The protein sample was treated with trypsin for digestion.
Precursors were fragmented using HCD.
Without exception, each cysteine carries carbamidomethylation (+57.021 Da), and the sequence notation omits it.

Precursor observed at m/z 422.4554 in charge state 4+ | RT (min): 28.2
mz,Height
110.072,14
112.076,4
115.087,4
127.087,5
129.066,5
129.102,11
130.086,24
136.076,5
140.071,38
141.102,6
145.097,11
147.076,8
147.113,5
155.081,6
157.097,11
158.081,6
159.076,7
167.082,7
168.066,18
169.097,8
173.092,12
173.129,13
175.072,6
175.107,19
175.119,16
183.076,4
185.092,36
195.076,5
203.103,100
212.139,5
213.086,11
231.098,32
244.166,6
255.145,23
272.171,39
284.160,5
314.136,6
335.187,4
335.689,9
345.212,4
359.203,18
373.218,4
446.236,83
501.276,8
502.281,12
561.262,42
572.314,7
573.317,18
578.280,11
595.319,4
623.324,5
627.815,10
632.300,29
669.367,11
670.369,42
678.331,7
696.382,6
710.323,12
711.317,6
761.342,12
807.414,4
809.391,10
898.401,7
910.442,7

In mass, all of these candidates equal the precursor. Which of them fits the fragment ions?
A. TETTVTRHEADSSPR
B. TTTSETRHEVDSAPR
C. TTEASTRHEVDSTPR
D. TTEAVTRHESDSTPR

Choice A, TETTVTRHEADSSPR. Number of matched b and y ions: 12 for A, 4 for B, 5 for C and 5 for D.

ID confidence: confident
Identified fragments: 175.119: y1, 272.171: y2, 359.203: y3, 446.236: y4, 561.262: y5, 632.300: y6, 761.342: y7, 898.401: y8, 578.280: y10(2+), 627.815: y11(2+), 678.331: y12(2+), 231.098: b2, 255.145: y2-NH3, 213.086: b2-H2O, 314.136: b3-H2O, 203.103: a2, 147.076: internal SS-CO, 157.097: internal SP-CO, 167.082: internal SP-H2O, 175.072: internal SS, 185.092: internal SP, 110.072: immonium H